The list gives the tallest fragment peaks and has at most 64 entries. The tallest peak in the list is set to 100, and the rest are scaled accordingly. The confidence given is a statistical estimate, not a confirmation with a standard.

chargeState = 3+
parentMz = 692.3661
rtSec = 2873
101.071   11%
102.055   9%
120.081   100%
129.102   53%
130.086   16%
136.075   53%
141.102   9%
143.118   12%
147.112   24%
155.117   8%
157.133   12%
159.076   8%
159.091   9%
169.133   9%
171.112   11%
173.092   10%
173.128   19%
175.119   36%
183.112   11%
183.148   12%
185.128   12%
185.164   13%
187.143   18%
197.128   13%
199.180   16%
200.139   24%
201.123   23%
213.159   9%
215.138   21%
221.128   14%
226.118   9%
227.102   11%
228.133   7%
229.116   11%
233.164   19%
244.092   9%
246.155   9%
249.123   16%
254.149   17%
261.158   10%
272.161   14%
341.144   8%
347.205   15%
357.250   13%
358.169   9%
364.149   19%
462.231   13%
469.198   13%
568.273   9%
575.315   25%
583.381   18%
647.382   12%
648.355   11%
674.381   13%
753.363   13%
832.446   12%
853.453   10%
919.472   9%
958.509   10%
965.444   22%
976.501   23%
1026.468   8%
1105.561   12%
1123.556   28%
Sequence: ITGLPDNQIFGSGTVLDTAR (99%)
Chemical formula: C90H147N25O31
Calculated monoisotopic mass: 2074.0695 Da
Backbone bonds with an ion: 12 of 19
Fragment annotation: imm F (120.08), y1 (175.12), y11 (1123.56), y5 (575.32), y10 (976.50), b2 (215.14), a2 (187.14), b3-H2O (254.15), y3 (347.21), b3 (272.16), y6 (674.38), b2-H2O (197.13), y4 (462.23), y8 (832.45), y11-H2O (1105.56), imm Q (101.07), y10-H2O (958.51), y2 (246.16), y9 (919.47), PDNQI internal (568.27)

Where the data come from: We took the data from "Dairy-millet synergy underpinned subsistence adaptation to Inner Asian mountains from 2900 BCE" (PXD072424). Conditions of this sample: organism: Homo sapiens; material: dental calculus; extract: EDTA demineralization, FASP tryptic digest. The proteins underwent trypsin digestion. Spectrometer: Q Exactive HF.